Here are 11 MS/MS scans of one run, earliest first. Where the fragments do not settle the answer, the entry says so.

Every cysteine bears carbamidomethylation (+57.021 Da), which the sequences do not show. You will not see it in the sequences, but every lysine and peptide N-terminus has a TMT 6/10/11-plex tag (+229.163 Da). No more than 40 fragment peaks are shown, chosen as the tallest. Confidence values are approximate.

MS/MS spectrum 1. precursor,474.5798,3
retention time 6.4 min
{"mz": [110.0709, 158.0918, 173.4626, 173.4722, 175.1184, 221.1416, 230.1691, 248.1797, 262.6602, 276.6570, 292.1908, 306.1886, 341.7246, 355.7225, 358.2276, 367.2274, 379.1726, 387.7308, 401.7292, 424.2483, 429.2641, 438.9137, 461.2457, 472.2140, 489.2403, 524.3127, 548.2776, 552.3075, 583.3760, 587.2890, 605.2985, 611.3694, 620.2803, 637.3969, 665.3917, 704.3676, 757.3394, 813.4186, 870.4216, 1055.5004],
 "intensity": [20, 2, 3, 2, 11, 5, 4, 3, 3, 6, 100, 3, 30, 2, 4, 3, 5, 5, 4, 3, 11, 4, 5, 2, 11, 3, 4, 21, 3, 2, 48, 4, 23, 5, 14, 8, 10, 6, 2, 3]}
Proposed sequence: HGQLHMNAQ(+0.98)R (60%); HGQLHMN(+0.98)AQR (40%)
Localization is not certain.
Explained peaks (top candidate):
y1 175.1184
y4 489.2403
y5 620.2803
y6 757.3394
y6(2+) 379.1726
y7 870.4216
y9 1055.5004
b1 367.2274
b2 424.2483
b3 552.3075
b3(2+) 276.6570
b4 665.3917
b5(2+) 401.7292
y1-17 158.0918
y4-17 472.2140
a3 524.3127
a4 637.3969
imm(H) 110.0709
intact tag 230.1691

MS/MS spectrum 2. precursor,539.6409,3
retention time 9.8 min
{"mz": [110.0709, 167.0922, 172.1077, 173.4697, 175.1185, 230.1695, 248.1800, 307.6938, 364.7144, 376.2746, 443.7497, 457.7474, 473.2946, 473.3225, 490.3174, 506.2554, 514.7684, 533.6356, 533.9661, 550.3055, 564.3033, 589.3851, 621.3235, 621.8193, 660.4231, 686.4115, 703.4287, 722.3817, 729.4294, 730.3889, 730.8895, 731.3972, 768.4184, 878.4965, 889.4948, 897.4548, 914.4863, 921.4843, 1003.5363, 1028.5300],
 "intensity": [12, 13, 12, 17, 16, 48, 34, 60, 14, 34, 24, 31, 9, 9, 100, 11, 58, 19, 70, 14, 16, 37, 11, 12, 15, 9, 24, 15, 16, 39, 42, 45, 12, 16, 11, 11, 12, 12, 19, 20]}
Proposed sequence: RLN(+0.98)NGENVNK (95%)
Elemental formula: C62[13C]8H119N19[15N]2O22
Explained peaks:
y1 376.2746
y2 490.3174
y3 589.3851
y4 703.4287
y6 889.4948
y7 1003.5363
b3(2+) 307.6938
b4(2+) 364.7144
b6 914.4863
b6(2+) 457.7474
b7 1028.5300
b7(2+) 514.7684
b8(2+) 564.3033
b9(2+) 621.3235
y2-17 473.2946
b5-17 768.4184
b6-17 897.4548
b7-17(2+) 506.2554
p-18(3+) 533.6356
p-17(3+) 533.9661
intact tag 230.1695
b9(2+) iso1 621.8193

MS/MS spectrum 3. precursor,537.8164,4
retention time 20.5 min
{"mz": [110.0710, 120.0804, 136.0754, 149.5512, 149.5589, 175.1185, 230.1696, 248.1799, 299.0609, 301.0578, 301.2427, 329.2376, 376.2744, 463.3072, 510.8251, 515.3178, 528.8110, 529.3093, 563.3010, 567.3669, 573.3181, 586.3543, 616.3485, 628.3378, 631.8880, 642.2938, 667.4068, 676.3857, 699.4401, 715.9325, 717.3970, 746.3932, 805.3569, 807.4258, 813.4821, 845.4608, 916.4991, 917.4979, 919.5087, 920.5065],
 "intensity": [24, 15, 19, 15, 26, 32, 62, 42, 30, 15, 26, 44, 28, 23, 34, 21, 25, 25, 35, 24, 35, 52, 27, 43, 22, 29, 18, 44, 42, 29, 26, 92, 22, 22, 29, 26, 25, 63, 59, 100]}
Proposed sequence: ADSLTPAELAESKK via the M+1 peak (98%)
Elemental formula: C86[13C]12H166N19[15N]3O30
Explained peaks:
y1 376.2744
y5(2+) 510.8251
y6(2+) 567.3669
y7(2+) 631.8880
y8(2+) 667.4068
y9(2+) 715.9325
b4 616.3485
b5 717.3970
intact tag 230.1696

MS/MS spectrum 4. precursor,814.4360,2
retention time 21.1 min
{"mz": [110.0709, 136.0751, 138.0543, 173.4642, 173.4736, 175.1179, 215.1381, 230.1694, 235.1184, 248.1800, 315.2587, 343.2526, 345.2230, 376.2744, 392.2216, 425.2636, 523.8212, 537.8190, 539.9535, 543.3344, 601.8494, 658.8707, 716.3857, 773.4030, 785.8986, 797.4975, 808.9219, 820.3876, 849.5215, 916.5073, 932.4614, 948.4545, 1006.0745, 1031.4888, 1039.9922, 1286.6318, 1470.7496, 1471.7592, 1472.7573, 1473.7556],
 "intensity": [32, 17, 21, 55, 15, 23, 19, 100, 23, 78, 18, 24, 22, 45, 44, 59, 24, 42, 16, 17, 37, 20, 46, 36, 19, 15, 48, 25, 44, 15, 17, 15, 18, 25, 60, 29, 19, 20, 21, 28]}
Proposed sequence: none found

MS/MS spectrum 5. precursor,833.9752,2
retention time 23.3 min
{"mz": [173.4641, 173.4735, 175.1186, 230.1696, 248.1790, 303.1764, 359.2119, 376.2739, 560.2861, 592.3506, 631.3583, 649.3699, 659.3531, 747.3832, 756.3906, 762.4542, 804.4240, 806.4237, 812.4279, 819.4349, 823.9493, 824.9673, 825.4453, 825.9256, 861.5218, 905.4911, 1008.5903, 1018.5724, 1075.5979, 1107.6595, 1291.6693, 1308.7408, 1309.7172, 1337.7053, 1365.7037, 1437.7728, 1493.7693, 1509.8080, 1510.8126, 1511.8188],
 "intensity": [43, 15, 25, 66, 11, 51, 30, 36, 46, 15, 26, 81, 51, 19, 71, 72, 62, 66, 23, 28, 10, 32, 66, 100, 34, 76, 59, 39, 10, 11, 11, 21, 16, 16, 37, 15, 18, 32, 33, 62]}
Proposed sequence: ESNVFVIGSEK (99%)
Elemental formula: C69[13C]8H125N15[15N]2O23
Explained peaks:
y1 376.2739
y3 592.3506
y4 649.3699
y5 762.4542
y6 861.5218
y7 1008.5903
y8 1107.6595
y10 1308.7408
b1 359.2119
b3 560.2861
b4 659.3531
b5 806.4237
b6 905.4911
b7 1018.5724
b8 1075.5979
b10 1291.6693
y4-18 631.3583
p-18(2+) 824.9673
intact tag 230.1696

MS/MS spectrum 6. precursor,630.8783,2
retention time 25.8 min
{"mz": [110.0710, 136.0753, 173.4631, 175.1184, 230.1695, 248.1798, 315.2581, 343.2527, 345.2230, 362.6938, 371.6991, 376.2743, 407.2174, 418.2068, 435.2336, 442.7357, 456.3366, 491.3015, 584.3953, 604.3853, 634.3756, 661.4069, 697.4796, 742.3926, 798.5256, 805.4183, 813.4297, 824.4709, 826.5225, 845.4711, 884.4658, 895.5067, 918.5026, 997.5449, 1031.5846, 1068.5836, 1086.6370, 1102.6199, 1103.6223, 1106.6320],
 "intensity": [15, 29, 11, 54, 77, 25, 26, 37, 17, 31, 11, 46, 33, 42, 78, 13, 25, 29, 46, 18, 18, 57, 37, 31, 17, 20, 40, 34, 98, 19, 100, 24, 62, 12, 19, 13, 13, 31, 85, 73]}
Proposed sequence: ILQLEPYR (99%)
Elemental formula: C56[13C]4H98N13[15N]O15
Explained peaks:
y1 175.1184
y3 435.2336
y6 805.4183
y7 918.5026
b1 343.2527
b2 456.3366
b3 584.3953
b4 697.4796
b5 826.5225
b7 1086.6370
y3-17 418.2068
a1 315.2581
a5 798.5256
imm(Y) 136.0753
intact tag 230.1695

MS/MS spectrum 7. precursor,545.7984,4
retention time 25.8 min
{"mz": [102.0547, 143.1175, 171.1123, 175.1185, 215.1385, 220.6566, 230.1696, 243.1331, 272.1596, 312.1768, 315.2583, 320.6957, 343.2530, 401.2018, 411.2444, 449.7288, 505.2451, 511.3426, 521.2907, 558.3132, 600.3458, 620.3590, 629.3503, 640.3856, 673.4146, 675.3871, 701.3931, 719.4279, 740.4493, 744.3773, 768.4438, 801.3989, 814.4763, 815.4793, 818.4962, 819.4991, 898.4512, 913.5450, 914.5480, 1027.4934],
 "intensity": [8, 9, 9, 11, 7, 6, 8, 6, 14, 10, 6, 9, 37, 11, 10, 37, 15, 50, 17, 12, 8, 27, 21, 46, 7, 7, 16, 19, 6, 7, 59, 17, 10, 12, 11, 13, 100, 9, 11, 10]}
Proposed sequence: IPAEQITGLEPGDAFVHR via the M+1 peak (99%)
Elemental formula: C95[13C]4H156N25[15N]O29
Explained peaks:
y1 175.1185
y2 312.1768
y3 411.2444
y4 558.3132
y5 629.3503
y6 744.3773
y7 801.3989
y7(2+) 401.2018
y8 898.4512
y8(2+) 449.7288
y9 1027.4934
b1 343.2530
b3 511.3426
b4 640.3856
b5 768.4438
y9-18(2+) 505.2451
a1 315.2583
a5 740.4493
int GL-28 143.1175
int GL 171.1123
int IT 215.1385
int LE 243.1331
int ITG 272.1596
imm(E) 102.0547
intact tag 230.1696

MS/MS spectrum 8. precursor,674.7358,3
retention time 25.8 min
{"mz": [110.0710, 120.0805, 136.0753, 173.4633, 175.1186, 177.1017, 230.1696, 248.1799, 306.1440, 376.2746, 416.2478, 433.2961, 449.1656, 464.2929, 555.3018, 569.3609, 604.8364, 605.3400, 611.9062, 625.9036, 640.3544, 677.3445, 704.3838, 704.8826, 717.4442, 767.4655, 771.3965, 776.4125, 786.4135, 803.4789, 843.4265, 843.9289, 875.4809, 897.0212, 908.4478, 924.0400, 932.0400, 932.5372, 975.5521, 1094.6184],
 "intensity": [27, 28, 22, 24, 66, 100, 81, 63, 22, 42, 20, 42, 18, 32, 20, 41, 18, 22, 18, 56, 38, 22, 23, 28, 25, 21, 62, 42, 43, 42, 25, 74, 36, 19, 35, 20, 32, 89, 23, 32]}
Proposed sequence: WGPKPLLPEGVVDR via the M+1 peak (85%); anything else (15%)
Elemental formula: C89[13C]8H155N21[15N]2O23
Explained peaks:
y1 175.1186
y7 771.3965
y10 1094.6184
y13(2+) 803.4789
b1 416.2478
b4(2+) 464.2929
b6(2+) 569.3609
b7(2+) 625.9036
b10(2+) 767.4655
b13(2+) 924.0400
intact tag 230.1696

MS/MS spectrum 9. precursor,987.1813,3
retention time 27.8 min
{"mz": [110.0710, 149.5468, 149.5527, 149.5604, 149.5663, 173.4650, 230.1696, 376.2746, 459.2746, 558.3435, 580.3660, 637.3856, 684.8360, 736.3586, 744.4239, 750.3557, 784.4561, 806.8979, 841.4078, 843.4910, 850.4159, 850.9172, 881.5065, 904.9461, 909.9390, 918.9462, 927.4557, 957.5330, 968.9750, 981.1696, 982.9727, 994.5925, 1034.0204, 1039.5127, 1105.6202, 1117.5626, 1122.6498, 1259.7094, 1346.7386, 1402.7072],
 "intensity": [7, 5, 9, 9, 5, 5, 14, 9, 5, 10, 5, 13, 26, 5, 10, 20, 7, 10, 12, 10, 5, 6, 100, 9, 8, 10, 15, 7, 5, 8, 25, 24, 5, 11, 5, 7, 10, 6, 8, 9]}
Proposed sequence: AGTVWVNCHNMLSHQLPFGGFK via the M+1 peak (99%)
Elemental formula: C129[13C]8H206N34[15N]2O33S2
Explained peaks:
y1 376.2746
y3 580.3660
y4 637.3856
y5 784.4561
y6 881.5065
y7 994.5925
y8 1122.6498
y9 1259.7094
y10 1346.7386
b3 459.2746
b4 558.3435
b5 744.4239
b6 843.4910
b7 957.5330
b8 1117.5626
b10(2+) 684.8360
b11(2+) 750.3557
b12(2+) 806.8979
b13(2+) 850.4159
b14(2+) 918.9462
b15(2+) 982.9727
b16(2+) 1039.5127
y8-17 1105.6202
b13-18(2+) 841.4078
b14-18(2+) 909.9390
p-17(3+) 981.1696
imm(H) 110.0710
intact tag 230.1696
b13(2+) iso1 850.9172

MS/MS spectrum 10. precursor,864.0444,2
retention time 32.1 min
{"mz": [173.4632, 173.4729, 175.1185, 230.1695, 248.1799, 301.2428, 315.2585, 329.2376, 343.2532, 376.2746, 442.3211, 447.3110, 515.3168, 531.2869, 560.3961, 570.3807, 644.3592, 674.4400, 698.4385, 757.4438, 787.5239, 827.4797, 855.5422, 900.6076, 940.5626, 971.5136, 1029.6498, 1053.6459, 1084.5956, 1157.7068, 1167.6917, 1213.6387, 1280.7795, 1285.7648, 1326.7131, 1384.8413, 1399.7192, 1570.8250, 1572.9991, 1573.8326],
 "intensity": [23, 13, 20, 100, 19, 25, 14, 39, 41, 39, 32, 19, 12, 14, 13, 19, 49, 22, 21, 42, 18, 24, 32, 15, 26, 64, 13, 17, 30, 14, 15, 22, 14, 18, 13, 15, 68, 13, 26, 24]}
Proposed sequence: LVQQELLNLAK (99%)
Elemental formula: C73[13C]8H141N17[15N]2O21
Explained peaks:
y1 376.2746
y2 447.3110
y3 560.3961
y4 674.4400
y5 787.5239
y6 900.6076
y7 1029.6498
y8 1157.7068
y9 1285.7648
y10 1384.8413
b1 343.2532
b2 442.3211
b3 570.3807
b4 698.4385
b5 827.4797
b6 940.5626
b7 1053.6459
b8 1167.6917
b9 1280.7795
a1 315.2585
intact tag 230.1695

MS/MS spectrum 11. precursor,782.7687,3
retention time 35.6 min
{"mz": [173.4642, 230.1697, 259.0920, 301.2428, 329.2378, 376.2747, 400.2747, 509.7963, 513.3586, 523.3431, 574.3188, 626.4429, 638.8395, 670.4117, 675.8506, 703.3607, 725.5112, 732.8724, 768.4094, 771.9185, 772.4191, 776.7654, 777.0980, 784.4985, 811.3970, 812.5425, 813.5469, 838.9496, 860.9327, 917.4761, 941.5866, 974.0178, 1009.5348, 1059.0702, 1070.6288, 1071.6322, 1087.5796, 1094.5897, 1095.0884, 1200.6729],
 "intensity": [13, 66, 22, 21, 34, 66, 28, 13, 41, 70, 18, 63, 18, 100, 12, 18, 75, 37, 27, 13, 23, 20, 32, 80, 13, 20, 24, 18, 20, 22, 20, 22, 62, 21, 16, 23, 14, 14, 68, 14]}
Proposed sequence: VALLVSEEEENVIFFK + a sodium ion in place of a proton (+21.982 Da) (site open) (90%)
Explained peaks:
y1 376.2747
y2 523.3431
y3 670.4117
y7(2+) 574.3188
y8(2+) 638.8395
y9(2+) 703.3607
y11(2+) 811.3970
y12(2+) 860.9327
y13(2+) 917.4761
y14(2+) 974.0178
y15(2+) 1009.5348
b1 329.2378
b2 400.2747
b3 513.3586
b4 626.4429
b5 725.5112
b6 812.5425
b7 941.5866
b8 1070.6288
a1 301.2428
p-18(3+) 776.7654
p-17(3+) 777.0980
int EE 259.0920
intact tag 230.1697

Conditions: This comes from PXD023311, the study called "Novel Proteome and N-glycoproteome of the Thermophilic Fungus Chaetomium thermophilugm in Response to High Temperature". Species: Thermochaetoides thermophila. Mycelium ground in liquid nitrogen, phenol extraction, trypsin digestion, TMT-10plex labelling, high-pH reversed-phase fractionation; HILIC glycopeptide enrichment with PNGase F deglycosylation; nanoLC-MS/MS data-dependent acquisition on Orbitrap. Sample details: strain: CGMCC 3.17990; material: mycelium; medium: CCM medium; time: 3 days growth; temperature: 30, 50 and 55 °C mixed in one TMT set; fraction: 17. The sample was digested using trypsin. Data were collected with HCD fragmentation on Q Exactive Plus.